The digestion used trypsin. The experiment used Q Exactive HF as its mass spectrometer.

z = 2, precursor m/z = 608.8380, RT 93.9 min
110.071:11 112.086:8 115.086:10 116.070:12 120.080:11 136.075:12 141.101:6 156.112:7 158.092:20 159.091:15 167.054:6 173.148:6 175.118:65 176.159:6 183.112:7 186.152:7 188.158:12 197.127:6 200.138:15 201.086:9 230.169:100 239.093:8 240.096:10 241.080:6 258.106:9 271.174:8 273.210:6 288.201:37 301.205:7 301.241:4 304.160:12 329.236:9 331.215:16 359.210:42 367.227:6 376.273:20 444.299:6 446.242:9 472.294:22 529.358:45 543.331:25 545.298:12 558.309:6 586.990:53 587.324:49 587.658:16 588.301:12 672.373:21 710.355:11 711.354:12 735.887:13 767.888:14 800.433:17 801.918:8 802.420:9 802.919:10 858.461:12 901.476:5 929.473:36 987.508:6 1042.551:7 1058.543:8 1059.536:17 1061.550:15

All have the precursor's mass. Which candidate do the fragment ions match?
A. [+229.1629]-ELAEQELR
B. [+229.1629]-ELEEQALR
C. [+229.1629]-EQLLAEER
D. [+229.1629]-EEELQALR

Option A. b and y ion matches: 11 for A, 7 for B, 5 for C and 6 for D.

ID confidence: confident, 99%
Assigned peaks: R-NH3 immonium = 112.09, y1-NH3 = 158.09, y1 = 175.12, cleaved tag = 230.17, y2-NH3 = 271.17, y2 = 288.20, a1 = 331.22, b1 = 359.21, a2 = 444.30, b2 = 472.29, b3 = 543.33, y4 = 545.30, b4 = 672.37, b5 = 800.43, y7 = 858.46, a6 = 901.48, b6 = 929.47, b7 = 1042.55